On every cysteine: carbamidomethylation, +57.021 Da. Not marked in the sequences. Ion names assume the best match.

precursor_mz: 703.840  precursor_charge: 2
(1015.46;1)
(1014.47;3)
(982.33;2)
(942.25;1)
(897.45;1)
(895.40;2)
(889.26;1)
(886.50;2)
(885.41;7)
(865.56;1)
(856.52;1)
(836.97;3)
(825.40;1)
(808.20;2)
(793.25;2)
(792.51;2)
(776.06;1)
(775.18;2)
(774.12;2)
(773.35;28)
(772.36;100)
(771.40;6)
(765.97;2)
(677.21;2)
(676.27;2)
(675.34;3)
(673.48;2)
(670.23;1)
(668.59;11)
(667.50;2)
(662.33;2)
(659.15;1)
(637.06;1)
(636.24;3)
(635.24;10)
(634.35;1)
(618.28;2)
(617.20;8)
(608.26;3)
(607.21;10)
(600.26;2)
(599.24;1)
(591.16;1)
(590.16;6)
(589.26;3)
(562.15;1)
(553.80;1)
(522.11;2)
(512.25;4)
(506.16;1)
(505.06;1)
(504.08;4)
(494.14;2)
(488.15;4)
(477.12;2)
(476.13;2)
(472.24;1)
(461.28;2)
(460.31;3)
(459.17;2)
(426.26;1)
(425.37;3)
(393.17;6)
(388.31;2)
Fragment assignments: 425.37 (y3 +PFR[Label:13C(6)]), 512.25 (y4 +S), 675.34 (y5 +Y), 772.36 (y6 +P), 885.41 (y7 +I), 1014.47 (y8 +E), 393.17 (b4), 635.24 (b6 +EI), 895.40 (b8 +PY), 504.08 (b5-H2O), 617.20 (b6-H2O), 607.21 (a6), 505.06 (b5-H2O M+1), 618.28 (b6-H2O M+1), 636.24 (b6 M+1), 773.35 (y6 M+1), 886.50 (y7 M+1), 1015.46 (y8 M+1)
Best match: YGGDEIPYSPFR[Label:13C(6)]
Certainty: 99%
Close rivals: none in contention
PTMs: a heavy SILAC label on R12
Elemental formula: C59[13C]6H89N15O20
Theoretical neutral mass: 1405.6610 Da
Protein's organism: Homo sapiens
Measured neutral mass: 1405.665 Da
Order not fixed by the main ion series: Y1-D4, P10-R12

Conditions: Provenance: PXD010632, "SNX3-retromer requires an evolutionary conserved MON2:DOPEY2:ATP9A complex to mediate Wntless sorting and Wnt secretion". The sample is from Homo sapiens. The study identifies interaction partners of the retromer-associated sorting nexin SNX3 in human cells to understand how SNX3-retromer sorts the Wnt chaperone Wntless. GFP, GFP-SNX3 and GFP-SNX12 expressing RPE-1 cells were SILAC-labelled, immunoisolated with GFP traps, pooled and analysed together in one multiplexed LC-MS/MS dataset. The digesting enzyme was trypsin. Precursors were fragmented using CID; instrument: LTQ Orbitrap Velos. MS2 resolution: low (0.5 m/z tolerance).